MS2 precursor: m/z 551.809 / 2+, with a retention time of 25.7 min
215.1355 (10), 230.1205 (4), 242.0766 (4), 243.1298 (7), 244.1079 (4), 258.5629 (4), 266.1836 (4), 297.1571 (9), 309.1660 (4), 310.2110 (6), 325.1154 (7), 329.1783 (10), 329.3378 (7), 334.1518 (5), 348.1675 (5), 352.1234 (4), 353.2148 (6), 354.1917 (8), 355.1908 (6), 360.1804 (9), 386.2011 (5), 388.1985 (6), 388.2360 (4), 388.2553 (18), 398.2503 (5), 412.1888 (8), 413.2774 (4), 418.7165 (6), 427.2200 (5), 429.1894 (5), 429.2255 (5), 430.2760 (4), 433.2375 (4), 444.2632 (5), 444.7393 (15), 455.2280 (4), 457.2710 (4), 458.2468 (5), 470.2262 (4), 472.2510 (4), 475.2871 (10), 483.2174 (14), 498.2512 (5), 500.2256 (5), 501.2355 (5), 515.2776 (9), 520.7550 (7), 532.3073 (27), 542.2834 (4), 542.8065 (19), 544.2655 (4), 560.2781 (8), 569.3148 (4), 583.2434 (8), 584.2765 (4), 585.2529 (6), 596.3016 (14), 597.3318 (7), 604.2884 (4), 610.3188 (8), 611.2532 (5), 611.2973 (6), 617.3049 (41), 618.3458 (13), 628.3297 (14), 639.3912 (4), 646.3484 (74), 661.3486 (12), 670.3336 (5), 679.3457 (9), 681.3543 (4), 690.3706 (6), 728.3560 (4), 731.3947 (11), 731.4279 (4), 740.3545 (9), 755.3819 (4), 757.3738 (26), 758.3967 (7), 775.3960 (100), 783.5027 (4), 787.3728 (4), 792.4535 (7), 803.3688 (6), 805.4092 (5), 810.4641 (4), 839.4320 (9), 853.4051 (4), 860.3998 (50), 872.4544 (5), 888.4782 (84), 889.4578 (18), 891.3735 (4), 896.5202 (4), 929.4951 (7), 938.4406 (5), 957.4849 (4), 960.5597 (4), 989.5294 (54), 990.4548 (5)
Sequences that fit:
1) LTIENGSLQK (99%)
Mods: none | Matched intensity: 47% | Cleavages seen: 7 of 9 | Measured neutral mass: 1101.603 Da | Residues the ladder does not order: L8-K10
Peak assignments: 215.1355 -> b2, 310.2110 -> b3-18, 386.2011 -> internal GSLQ, 388.1985 -> y7^2, 388.2553 -> y3, 444.7393 -> y8^2, 457.2710 -> b4, 475.2871 -> y4, 515.2776 -> y5-17, 532.3073 -> y5, 542.8065 -> prec-18^2, 610.3188 -> b6-18, 611.2973 -> b6-17, 628.3297 -> b6, 646.3484 -> y6, 757.3738 -> y7-18, 775.3960 -> y7, 888.4782 -> y8, 989.5294 -> y9

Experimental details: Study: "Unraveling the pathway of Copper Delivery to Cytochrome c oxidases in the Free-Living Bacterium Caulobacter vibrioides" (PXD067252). Sample from Caulobacter vibrioides NA1000. Recorded for this sample: strain: NA1000; material: whole cells. Proteins were subjected to digestion with trypsin. Spectrometer: timsTOF Pro.